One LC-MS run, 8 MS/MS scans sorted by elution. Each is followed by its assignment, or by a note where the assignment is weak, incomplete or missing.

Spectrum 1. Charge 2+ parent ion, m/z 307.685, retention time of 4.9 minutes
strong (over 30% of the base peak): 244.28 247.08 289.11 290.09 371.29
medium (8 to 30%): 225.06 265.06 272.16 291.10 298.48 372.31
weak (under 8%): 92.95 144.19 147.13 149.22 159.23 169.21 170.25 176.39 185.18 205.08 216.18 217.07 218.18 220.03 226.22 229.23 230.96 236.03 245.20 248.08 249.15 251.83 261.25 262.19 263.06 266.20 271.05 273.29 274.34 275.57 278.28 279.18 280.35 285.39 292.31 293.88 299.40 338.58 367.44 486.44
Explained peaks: none made
Best hit: no peptide assigned
Measured neutral mass: 613.355 Da

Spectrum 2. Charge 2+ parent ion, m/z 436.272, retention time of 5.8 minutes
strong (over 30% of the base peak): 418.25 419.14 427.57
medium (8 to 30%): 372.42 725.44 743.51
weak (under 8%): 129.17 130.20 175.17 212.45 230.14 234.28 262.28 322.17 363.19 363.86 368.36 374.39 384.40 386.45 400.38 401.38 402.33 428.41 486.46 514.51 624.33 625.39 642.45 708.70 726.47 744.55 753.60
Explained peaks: 129.17: y1-H2O | 372.42: y7++ | 386.45: y4 | 427.57: p-H2O++ | 514.51: y5 | 642.45: y6 | 725.44: b7 | 743.51: y7 | 744.55: y7 M+1
Best hit: KTQKPAAK
Probability: 90%
Other possibilities: n/a
Modifications: none
Theoretical neutral mass: 870.5287 Da
Matched intensity: 58%
Cleavages seen: 5 of 7
Measured neutral mass: 870.529 Da

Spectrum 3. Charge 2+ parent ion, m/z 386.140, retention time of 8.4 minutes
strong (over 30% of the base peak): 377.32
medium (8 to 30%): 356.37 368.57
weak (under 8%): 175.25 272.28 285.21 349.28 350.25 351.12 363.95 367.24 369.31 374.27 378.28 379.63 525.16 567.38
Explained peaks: none made
Best hit: no reliable match
Measured neutral mass: 770.265 Da

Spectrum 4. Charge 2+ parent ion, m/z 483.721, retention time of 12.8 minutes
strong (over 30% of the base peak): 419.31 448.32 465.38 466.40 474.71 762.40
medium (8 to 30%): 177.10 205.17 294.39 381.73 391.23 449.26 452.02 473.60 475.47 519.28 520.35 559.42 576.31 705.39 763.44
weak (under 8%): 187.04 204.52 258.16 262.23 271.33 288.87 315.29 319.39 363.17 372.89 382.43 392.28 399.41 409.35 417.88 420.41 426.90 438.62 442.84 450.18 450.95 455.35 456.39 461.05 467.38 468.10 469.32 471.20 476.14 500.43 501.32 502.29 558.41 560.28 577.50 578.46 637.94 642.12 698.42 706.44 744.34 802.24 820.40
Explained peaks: 177.10: a2 | 205.17: b2 | 262.23: b3 | 294.39: y2 | 381.73: y7++ | 391.23: b4 | 448.32: y4 | 449.26: y4 M+1 | 474.71: p-H2O++ | 501.32: b5-H2O | 502.29: b5-NH3 | 519.28: b5 | 520.35: b5 M+1 | 576.31: y5 | 577.50: y5 M+1 | 705.39: y6 | 706.44: y6 M+1 | 744.34: y7-H2O | 762.40: y7 | 763.44: y7 M+1 | 820.40: b8
Best hit: GFGEQPGM(ox)K
Probability: 95%
Other possibilities: n/a
Modifications: oxidation on M8
Theoretical neutral mass: 965.4277 Da
Matched intensity: 55%
Cleavages seen: 6 of 8
Measured neutral mass: 965.427 Da

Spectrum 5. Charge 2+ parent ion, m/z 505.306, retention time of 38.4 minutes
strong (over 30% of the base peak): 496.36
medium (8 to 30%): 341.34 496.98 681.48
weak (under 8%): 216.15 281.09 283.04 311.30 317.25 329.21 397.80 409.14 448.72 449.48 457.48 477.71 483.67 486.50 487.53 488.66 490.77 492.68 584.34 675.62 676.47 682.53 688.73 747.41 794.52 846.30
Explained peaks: 317.25: y3 | 329.21: b3 | 341.34: y7++ | 409.14: b4-NH3 | 487.53: y5 | 488.66: y5 M+1 | 496.36: p-H2O++ | 584.34: y6 | 676.47: b7-NH3 | 681.48: y7 | 682.53: y7 M+1
Best hit: QSLPPGLAVK
Probability: 90%
Other possibilities: n/a
Modifications: none
Theoretical neutral mass: 1008.5968 Da
Matched intensity: 81%
Cleavages seen: 4 of 9
Measured neutral mass: 1008.597 Da

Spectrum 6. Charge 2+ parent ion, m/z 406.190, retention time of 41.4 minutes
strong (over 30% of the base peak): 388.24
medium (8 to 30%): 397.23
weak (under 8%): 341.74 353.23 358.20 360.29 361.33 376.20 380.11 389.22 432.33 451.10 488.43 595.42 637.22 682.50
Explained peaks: none made
Best hit: no peptide assigned
Measured neutral mass: 810.365 Da

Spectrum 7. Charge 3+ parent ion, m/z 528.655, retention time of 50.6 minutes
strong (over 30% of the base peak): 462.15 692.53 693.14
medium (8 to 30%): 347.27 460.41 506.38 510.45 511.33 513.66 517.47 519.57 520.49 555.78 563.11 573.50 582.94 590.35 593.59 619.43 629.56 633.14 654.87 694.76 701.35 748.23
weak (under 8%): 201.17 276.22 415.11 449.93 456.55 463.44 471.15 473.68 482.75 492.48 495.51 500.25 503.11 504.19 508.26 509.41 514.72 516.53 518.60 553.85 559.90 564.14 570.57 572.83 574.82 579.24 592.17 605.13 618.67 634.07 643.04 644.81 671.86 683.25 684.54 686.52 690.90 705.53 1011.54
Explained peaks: 201.17: b2 | 276.22: y2 | 347.27: y3 | 449.93: b8++ | 460.41: y4 | 462.15: y12+++ | 506.38: b9++ or y9-H2O++ | 563.11: b10++ | 573.50: y5 | 593.59: y10++ | 619.43: b11++ | 654.87: b12++ | 686.52: y6 | 692.53: y12++ | 705.53: b13++ | 1011.54: b9
Best hit: VTPTRTEIIILATR
Probability: 98%
Other possibilities: n/a
Modifications: none
Theoretical neutral mass: 1582.9406 Da
Matched intensity: 47%
Cleavages seen: 8 of 13
Measured neutral mass: 1582.943 Da

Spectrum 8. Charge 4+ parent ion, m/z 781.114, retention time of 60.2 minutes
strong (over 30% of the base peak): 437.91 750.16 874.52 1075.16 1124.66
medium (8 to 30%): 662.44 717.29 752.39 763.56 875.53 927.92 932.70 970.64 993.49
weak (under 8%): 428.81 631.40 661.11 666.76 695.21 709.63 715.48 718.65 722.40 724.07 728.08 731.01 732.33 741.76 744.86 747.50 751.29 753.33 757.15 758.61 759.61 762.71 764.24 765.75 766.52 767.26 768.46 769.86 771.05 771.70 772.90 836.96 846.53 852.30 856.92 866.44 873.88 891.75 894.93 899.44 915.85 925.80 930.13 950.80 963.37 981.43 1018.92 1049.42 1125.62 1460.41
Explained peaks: 437.91: y8++ | 662.44: y6 | 717.29: b18+++ or y19+++ | 750.16: b19+++ | 874.52: y8 | 875.53: y8 M+1 | 993.49: b17++ | 1075.16: b18++ | 1124.66: b19++
Best hit: NFIMVHTEDDEEPKGDQYVPDGGYIPR
Probability: 80%
Other possibilities: anything else (20%)
Measured neutral mass: 3120.427 Da

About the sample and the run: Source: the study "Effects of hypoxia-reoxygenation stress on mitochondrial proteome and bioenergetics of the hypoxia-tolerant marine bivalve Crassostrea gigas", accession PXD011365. The sample was sourced from Magallana gigas. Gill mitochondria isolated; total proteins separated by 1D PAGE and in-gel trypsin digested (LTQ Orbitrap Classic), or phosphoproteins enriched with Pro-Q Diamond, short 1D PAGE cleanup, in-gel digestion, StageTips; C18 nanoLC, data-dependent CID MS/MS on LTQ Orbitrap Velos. Conditions of this sample: material: gill mitochondria. The sample was digested using trypsin. Peptides were fragmented with CID. The fragment scans are low resolution (about ±0.5 m/z).